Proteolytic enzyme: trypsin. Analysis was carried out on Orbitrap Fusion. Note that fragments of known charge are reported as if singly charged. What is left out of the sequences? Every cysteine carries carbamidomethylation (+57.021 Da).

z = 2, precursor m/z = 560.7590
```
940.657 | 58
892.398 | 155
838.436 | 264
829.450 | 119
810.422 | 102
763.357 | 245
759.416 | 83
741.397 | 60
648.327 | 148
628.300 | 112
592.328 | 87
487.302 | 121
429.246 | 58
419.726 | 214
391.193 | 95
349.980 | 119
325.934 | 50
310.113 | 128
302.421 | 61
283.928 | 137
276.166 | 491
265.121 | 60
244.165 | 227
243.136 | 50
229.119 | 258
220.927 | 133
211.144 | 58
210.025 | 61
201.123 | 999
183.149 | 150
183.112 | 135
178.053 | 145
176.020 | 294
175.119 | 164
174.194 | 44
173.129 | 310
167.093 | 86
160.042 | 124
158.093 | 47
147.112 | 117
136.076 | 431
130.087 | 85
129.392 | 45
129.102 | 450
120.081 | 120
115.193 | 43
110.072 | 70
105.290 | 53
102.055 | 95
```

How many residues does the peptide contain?
10 residues long.

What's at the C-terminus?
R, that is, arginine.

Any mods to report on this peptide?
No modification to report.

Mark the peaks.
175.119	y1
276.166	y2
391.193	y3
648.327	y6
763.357	y7
892.398	y8
229.119	b2
158.093	y1-NH3
201.123	a2
102.055	immonium E

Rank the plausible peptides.
DLEDSAVDTR, 98%

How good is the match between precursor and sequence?
The calculated value is m/z 560.7595, and the resulting error is -0.8 ppm.

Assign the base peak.
m/z 201.123 is identified as a2, representing the first 2 residues (DL), charge 1+, minus CO.

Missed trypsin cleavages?
It has none.